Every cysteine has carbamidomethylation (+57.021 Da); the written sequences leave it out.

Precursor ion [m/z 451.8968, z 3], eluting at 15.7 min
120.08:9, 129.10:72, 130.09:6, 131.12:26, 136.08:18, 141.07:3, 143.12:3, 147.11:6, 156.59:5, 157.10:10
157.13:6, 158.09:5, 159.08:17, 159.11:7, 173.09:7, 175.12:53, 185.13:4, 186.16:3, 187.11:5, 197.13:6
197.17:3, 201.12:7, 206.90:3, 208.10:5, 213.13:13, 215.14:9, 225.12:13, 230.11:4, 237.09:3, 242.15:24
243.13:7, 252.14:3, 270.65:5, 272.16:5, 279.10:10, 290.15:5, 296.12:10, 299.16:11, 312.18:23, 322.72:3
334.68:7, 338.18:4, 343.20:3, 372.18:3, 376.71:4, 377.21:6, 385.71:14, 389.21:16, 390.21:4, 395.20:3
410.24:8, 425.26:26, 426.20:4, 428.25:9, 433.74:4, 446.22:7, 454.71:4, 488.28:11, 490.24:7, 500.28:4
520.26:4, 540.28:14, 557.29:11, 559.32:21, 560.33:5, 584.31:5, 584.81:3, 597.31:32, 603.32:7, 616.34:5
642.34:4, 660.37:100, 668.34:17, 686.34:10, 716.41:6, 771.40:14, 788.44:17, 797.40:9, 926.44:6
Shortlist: {"DAKLEEAGDLHR": "very high"}
Modified residues: none
Elemental formula: C56H92N18O21
Calculated mass: 1352.6684 Da
Intensity explained: 34%
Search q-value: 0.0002
Order not fixed by the main ion series: D1-A2
Peak labels: 175.12 y1 | 312.18 y2 | 156.59 y2^2 | 425.26 y3 | 213.13 y3^2 | 540.28 y4 | 270.65 y4^2 | 597.31 y5 | 299.16 y5^2 | 668.34 y6 | 334.68 y6^2 | 797.40 y7 | 926.44 y8 | 520.26 y9^2 | 584.31 y10^2 | 428.25 b4 | 557.29 b5 | 686.34 b6 | 158.09 y1-17 | 454.71 y8-18^2 | 410.24 b4-18 | 159.08 a2 | 446.22 prec-17^3

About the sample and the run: Digest: trypsin. Instrument of acquisition: Q Exactive HF.